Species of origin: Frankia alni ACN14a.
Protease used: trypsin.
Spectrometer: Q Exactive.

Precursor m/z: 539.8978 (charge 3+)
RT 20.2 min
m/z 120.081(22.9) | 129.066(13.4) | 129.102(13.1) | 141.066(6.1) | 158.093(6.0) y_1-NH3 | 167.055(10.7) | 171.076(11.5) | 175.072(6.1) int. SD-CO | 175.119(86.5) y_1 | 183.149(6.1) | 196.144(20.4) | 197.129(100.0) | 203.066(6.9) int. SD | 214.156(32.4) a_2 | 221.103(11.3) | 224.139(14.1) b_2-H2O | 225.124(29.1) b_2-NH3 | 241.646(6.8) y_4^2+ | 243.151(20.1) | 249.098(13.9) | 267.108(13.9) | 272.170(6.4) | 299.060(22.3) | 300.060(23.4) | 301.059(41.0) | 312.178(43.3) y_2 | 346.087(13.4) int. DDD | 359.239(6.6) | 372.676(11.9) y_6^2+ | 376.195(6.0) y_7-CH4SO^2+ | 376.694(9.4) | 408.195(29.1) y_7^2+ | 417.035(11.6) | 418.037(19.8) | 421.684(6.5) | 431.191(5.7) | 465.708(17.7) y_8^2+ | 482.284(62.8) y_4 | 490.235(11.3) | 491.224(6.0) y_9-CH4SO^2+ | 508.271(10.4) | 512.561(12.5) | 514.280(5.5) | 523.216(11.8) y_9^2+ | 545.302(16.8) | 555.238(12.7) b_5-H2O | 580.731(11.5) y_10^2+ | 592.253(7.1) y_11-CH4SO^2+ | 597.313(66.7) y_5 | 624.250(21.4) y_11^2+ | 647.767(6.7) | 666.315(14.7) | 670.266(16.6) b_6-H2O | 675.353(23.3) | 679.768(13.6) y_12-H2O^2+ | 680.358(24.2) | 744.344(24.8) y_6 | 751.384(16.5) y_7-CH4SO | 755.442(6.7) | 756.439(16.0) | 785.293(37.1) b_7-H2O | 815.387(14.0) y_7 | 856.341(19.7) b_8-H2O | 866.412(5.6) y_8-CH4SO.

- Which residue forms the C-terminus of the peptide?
  Arginine, R.

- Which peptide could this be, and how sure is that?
  * QLESDDDAM[Oxidation]DGLHR	0.99

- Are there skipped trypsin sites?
  Missed sites: 0.

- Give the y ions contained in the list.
  y1, y2, y4, y5, y6, y7, y8, y9, y10 and y11.